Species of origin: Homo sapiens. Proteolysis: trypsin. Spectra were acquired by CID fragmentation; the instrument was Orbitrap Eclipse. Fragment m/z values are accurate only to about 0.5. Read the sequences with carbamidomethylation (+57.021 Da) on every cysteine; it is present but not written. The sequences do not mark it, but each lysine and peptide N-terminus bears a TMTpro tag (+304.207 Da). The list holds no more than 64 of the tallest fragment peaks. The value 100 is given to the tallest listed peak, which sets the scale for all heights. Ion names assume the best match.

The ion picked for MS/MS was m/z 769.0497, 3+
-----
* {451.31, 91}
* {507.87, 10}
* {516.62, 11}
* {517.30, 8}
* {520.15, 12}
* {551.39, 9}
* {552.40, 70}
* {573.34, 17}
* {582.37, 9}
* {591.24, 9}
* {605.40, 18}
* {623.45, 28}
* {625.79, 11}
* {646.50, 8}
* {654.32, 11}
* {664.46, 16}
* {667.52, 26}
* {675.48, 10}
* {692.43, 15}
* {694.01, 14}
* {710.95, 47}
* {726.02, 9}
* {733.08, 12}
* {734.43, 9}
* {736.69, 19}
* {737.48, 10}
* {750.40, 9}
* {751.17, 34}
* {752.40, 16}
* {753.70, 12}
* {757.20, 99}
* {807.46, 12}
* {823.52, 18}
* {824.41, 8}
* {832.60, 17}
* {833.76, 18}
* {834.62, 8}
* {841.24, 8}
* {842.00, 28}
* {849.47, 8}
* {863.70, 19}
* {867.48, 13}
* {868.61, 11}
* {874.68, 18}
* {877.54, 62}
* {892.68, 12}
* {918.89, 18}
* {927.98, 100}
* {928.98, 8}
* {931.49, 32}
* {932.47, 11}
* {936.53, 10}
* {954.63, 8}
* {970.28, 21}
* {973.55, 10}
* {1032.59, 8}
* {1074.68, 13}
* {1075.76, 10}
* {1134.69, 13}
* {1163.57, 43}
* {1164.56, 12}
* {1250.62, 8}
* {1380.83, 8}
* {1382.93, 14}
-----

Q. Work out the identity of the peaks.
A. 451.31 y1+ | 552.40 y2+ | 573.34 b7-H2O++ | 582.37 b7++ | 605.40 y3-H2O+ | 623.45 y3+ | 625.79 b8++ | 667.52 b9-H2O++ | 710.95 b10-H2O++ | 734.43 y4-H2O+ | 842.00 b12++ | 849.47 y5-H2O+ | 867.48 y5+ | 877.54 b13++ | 918.89 b14-H2O++ | 927.98 b14++ | 931.49 b5+ | 932.47 b5+ M+1 | 936.53 y6-H2O+ | 954.63 y6+ | 1032.59 b6+ | 1163.57 b7+ | 1164.56 b7+ M+1 | 1250.62 b8+

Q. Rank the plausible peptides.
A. CYGFVTMSTSDEATK
How sure: 0.99
Close rivals: none

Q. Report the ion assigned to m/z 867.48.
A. The signal at m/z 867.48 corresponds to y5+, namely the last 5 residues (DEATK), charge 1+.